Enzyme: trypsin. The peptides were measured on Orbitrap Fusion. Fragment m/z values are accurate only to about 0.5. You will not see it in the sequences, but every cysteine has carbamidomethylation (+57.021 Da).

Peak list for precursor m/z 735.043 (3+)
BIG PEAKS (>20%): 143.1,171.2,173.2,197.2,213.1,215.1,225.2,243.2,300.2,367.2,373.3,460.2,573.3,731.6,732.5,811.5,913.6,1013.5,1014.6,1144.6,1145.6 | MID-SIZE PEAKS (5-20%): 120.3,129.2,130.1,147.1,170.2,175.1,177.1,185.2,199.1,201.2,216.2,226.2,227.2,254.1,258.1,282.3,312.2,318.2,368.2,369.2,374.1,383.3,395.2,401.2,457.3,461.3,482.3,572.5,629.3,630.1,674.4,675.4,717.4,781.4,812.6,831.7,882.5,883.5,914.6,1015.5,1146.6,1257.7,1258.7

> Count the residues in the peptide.
20 residues in total.

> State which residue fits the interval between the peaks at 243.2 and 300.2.
Observed 57.0, residue mass 57.0, matched to glycine (G).

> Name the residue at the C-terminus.
Lysine (K).

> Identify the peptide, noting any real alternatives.
ELGLETVGFLMMAHTISPEK
Confidence in the match: near certain

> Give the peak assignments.
120.3 -> Imm-F, 129.2 -> y1-H2O, 130.1 -> y1-NH3, 147.1 -> y1, 215.1 -> a2, 225.2 -> b2-H2O, 243.2 -> b2, 258.1 -> y2-H2O, 282.3 -> b3-H2O, 300.2 -> b3, 373.3 -> y3, 395.2 -> b4-H2O, 460.2 -> y4, 461.3 -> y4 isotope, 629.3 -> y11(2+), 674.4 -> y6, 731.6 -> y13(2+), 781.4 -> y14(2+) or b8-H2O, 811.5 -> y7, 831.7 -> y15(2+), 882.5 -> y8, 1013.5 -> y9, 1144.6 -> y10, 1257.7 -> y11

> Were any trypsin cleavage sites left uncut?
No site was missed.

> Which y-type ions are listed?
y1, y3, y4, y6, y7, y8, y9, y10, y11, y13 and y15.

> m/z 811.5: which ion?
Ion: y7. m/z: 811.5. Corresponds to the last 7 residues (HTISPEK), charge 1+.